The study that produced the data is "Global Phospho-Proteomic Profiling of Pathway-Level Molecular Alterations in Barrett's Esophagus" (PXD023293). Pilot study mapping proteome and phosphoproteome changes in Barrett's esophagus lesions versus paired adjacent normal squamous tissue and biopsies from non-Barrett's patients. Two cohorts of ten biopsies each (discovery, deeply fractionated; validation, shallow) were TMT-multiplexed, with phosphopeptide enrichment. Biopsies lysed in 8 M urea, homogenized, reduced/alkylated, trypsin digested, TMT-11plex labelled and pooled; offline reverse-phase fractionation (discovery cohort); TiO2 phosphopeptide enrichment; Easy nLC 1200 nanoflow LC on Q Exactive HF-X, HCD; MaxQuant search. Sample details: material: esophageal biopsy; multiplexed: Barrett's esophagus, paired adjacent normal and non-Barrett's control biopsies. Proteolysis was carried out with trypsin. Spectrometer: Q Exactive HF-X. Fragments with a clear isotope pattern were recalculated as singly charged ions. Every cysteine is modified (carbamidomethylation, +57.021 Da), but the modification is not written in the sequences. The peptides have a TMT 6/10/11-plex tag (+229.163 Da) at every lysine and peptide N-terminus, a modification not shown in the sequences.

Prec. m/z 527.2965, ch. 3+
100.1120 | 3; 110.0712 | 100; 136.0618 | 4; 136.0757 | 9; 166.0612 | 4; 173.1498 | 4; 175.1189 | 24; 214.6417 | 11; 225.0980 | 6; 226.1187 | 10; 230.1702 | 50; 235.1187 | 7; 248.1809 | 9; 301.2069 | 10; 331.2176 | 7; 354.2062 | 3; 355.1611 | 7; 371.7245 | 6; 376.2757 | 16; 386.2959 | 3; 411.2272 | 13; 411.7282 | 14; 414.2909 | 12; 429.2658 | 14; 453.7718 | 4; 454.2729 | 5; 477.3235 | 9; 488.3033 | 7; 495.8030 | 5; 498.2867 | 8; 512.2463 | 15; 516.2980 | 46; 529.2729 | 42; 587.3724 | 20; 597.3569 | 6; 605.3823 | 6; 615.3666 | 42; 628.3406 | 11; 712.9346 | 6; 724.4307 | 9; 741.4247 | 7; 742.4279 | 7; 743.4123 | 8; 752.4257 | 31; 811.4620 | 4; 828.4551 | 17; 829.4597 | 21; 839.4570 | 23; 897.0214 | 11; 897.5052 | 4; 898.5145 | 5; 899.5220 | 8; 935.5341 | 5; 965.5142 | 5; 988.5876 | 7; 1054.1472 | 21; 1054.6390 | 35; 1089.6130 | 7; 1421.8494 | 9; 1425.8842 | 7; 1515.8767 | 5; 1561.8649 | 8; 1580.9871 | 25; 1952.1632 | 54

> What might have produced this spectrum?
AQSVHSLVPQER
Certainty: 99%

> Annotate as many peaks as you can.
110.0712 -> Imm-H | 230.1702 -> whole tag | 516.2980 -> b3 | 615.3666 -> b4 | 529.2729 -> y4 | 752.4257 -> b5 | 175.1189 -> y1 | 839.4570 -> b6 | 587.3724 -> a4 | 828.4551 -> y7 | 512.2463 -> y4-NH3 | 429.2658 -> b2 | 411.2272 -> b6-H2O^2 | 628.3406 -> y5 | 301.2069 -> b1 | 226.1187 -> int(PQ) | 724.4307 -> a5 | 498.2867 -> b3-H2O | 355.1611 -> int(PQE) | 488.3033 -> a3 | 741.4247 -> y6 | 597.3569 -> b4-H2O | 225.0980 -> int(HS) | 965.5142 -> y8 | 811.4620 -> a6

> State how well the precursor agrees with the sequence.
From the calculated m/z, 527.2966, an error of -0.3 ppm follows.

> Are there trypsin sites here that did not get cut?
Zero missed sites.

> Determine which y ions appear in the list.
y1, y4, y5, y6, y7 and y8.